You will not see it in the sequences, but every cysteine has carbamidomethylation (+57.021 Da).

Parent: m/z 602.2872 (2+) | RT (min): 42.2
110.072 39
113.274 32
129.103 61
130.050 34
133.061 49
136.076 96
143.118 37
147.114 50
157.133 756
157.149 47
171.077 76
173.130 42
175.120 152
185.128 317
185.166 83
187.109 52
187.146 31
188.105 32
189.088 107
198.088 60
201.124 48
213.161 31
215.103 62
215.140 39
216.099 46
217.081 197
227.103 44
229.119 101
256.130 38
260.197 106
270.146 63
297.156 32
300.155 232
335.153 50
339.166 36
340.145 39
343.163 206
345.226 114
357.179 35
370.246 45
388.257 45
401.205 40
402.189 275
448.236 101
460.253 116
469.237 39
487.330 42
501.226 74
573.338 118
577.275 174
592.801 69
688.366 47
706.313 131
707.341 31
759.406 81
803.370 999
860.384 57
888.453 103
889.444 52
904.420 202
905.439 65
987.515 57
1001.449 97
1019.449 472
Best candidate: ALDTPEELCR [almost certain]
Chemical formula: C49H82N14O19S | Theoretical neutral mass: 1202.5601 Da | Source protein: Maltase-glucoamylase (MGAM, O43451) | Taxon: Homo sapiens | Measured neutral mass: 1202.560 Da
Assigned peaks: 175.120 [y1] | 335.153 [y2] | 448.236 [y3] | 577.275 [y4] | 706.313 [y5] | 803.370 [y6] | 402.189 [y6(2+)] | 904.420 [y7] | 1019.449 [y8] | 185.128 [b2] | 300.155 [b3] | 401.205 [b4] | 1001.449 [y8-H2O] | 501.226 [y8-H2O(2+)] | 157.133 [a2] | 189.088 [DT-CO internal] | 201.124 [LD-CO internal] | 217.081 [DT internal] | 227.103 [PE internal] | 229.119 [LD internal]

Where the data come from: Source organism: Homo sapiens. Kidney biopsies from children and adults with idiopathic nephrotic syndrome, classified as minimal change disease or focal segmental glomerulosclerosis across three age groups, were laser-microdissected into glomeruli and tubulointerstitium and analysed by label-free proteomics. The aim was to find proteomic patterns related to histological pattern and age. Conditions of this sample: material: laser-microdissected kidney biopsy tissue (FFPE); clinical group: idiopathic nephrotic syndrome. The proteins underwent trypsin digestion. Note that the data were acquired on Orbitrap Exploris 480 with HCD fragmentation.